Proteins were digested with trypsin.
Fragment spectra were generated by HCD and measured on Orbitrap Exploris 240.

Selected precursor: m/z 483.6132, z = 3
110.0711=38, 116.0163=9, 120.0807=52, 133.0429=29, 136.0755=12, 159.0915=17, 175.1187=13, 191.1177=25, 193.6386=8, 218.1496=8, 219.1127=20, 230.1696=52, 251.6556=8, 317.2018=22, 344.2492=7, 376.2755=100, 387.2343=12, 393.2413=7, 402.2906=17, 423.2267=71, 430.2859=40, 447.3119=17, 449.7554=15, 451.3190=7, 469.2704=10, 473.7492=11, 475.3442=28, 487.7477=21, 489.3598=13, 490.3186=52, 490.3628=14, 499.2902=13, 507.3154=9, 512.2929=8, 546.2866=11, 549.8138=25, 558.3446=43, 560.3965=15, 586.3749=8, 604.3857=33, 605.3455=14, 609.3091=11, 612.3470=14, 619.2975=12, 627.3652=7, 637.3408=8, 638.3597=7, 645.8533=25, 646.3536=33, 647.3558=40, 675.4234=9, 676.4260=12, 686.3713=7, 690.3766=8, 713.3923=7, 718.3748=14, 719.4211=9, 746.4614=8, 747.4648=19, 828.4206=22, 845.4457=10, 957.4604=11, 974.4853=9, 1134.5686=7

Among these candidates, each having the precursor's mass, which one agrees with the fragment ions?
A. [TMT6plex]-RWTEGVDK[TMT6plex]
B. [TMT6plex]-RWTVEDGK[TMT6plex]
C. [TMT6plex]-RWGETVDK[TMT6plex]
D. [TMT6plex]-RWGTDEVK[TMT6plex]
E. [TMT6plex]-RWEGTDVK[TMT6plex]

The answer is D.

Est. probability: 0.99
Identified fragments:
159.0915,Imm-W
193.6386,b1²⁺
230.1696,intact tag
376.2755,y1
423.2267,b5²⁺
475.3442,y2
487.7477,b6²⁺
586.3749,y3-H2O
604.3857,y3
612.3470,b3-NH3
713.3923,b4-NH3
828.4206,b5-NH3
845.4457,b5
957.4604,b6-NH3
974.4853,b6